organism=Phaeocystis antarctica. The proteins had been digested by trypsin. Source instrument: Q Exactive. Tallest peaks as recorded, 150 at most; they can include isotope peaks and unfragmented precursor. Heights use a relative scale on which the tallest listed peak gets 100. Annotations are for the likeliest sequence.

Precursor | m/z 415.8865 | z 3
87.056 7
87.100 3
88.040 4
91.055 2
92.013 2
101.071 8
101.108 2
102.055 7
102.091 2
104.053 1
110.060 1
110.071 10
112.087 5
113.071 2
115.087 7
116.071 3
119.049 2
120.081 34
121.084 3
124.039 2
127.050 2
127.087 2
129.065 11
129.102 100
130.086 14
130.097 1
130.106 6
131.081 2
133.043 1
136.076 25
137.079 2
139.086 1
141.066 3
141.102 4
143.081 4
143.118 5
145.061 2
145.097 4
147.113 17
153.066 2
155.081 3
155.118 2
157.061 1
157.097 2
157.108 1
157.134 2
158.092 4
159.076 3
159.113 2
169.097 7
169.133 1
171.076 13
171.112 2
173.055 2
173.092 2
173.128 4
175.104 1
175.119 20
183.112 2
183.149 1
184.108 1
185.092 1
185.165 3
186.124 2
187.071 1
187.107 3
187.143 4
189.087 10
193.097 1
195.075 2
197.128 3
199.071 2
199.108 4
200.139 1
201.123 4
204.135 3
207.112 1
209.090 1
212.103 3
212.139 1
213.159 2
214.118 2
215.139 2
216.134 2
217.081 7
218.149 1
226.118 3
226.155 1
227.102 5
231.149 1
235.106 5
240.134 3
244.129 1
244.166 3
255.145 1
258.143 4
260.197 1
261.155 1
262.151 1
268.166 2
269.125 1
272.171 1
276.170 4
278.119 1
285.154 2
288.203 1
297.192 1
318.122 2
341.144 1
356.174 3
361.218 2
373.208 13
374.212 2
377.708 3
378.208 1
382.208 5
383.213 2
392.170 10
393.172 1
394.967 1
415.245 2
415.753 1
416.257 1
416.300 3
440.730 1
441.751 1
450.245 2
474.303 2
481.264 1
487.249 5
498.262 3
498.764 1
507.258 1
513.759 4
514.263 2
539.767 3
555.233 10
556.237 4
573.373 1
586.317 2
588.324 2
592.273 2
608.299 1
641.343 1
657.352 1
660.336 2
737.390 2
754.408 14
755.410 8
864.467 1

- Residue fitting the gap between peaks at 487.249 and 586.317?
  Subtraction gives 99.068, which matches the residue mass of valine (V) (99.068).

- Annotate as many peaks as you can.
  imm(N) (87.056), imm(D) (88.040), imm(K) (101.108), imm(E) (102.055), imm(F) (120.081), imm(F) 13C (121.084), y1-H2O (129.102), y1-NH3 (130.086), y1-H2O 13C (130.106), y1 (147.113), y3^2 (187.107), a2 (189.087), b2-H2O (199.071), b2 (217.081), y4^2 (244.129), y2-H2O (258.143), int. PAV (268.166), int. AVN (285.154), int. KPA (297.192), int. NPE (341.144), y3 (373.208), y3 13C (374.212), y7^2 (377.708), y7^2 13C (378.208), int. PAVN (382.208), int. PAVN 13C (383.213), y8^2 (441.751), y4 (487.249), y5 (586.317), int. PAVNPE (608.299), y6 (657.352), b6 (660.336), y7-NH3 (737.390), y7 (754.408), y7 13C (755.410)

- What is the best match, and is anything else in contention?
  TDFKPAVNPEK
ID confidence: 99%

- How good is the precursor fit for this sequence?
  The calculated m/z equals 415.8873; accordingly, the error equals -1.9 ppm.